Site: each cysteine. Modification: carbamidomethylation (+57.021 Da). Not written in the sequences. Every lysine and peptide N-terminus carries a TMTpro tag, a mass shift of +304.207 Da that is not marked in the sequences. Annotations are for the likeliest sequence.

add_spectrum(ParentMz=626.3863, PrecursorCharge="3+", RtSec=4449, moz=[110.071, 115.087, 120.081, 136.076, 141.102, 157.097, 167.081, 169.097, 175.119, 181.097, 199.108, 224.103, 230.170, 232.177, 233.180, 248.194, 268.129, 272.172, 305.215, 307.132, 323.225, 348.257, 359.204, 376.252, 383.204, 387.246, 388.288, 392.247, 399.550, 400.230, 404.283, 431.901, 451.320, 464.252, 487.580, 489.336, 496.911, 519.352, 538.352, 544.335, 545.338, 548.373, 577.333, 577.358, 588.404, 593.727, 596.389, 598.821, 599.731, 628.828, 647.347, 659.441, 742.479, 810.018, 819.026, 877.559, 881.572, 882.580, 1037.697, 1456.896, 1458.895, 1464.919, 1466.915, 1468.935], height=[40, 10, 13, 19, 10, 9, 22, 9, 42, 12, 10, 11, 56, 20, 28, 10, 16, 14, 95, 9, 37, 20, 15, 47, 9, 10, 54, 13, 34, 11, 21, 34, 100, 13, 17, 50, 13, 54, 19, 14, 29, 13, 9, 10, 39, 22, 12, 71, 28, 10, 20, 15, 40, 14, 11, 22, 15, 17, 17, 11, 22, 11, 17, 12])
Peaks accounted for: 451.320 [y(1)]; 1037.697 [y(4)]; 519.352 [y(4)(2+)]; 376.252 [b(1)]; 489.336 [b(2)]; 588.404 [b(3)]; 659.441 [b(4)]; 596.389 [y(6)-98(2+)]; 742.479 [b(5)-98]; 348.257 [a(1)]; 593.727 [prec-98(3+)]; 305.215 [cleaved tag]
Hits: {"ALVAT[+79.9663]PGKK": 0.99}
Modified residues: phosphorylation on T5; Precursor mass error: +0.1 ppm; Share of listed intensity explained: 34%; Bond coverage: 6 of 8; Neutral mass: 1876.137 Da; Residues the ladder does not order: P6-K8

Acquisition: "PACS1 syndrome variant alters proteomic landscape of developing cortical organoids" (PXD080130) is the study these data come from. The sample under study is from Homo sapiens. The sample: material: cortical organoids. The protease here was trypsin. Spectra were acquired by HCD fragmentation; the instrument was Orbitrap Fusion Lumos.